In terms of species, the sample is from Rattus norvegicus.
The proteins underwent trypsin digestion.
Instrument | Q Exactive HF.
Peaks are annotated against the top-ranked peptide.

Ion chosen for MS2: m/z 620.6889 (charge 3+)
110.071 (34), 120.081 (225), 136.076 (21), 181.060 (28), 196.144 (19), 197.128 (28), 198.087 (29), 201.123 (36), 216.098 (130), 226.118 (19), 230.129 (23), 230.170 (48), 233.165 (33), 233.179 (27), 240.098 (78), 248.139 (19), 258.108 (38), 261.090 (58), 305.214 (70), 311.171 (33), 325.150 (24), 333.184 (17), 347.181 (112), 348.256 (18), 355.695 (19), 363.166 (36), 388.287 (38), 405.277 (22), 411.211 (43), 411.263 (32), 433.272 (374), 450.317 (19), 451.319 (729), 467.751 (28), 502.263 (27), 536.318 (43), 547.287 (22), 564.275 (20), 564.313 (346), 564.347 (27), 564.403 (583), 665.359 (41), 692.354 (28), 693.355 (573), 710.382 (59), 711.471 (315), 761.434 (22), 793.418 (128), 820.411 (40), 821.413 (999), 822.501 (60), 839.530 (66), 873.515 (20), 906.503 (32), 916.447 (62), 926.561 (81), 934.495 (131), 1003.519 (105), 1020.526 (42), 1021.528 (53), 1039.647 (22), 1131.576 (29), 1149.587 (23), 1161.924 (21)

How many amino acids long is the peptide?
It contains 10 residues.

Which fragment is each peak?
451.319 y1; 564.403 y2; 711.471 y3; 839.530 y4; 926.561 y5; 1039.647 y6; 433.272 b1; 564.313 b2; 693.355 b3; 821.413 b4; 934.495 b5; 1021.528 b6; 1149.587 b7; 822.501 y4-NH3; 547.287 b2-NH3; 1003.519 b6-H2O; 1131.576 b7-H2O; 405.277 a1; 536.318 a2; 665.359 a3; 793.418 a4; 906.503 a5; 198.087 int SQ-H2O; 201.123 int IS; 216.098 int SQ; 240.098 int EQ-H2O; 258.108 int EQ; 261.090 int ME; 363.166 int SQF; 120.081 F immonium; 305.214 tag ion

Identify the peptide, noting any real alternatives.
[TMTpro]-QMEQISQFLK[TMTpro] [99%]

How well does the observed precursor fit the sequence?
Taking 620.6897 as the calculated m/z, the error equals -1.3 ppm.

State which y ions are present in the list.
y1, y2, y3, y4, y5 and y6.

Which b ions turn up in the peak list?
b1, b2, b3, b4, b5, b6 and b7.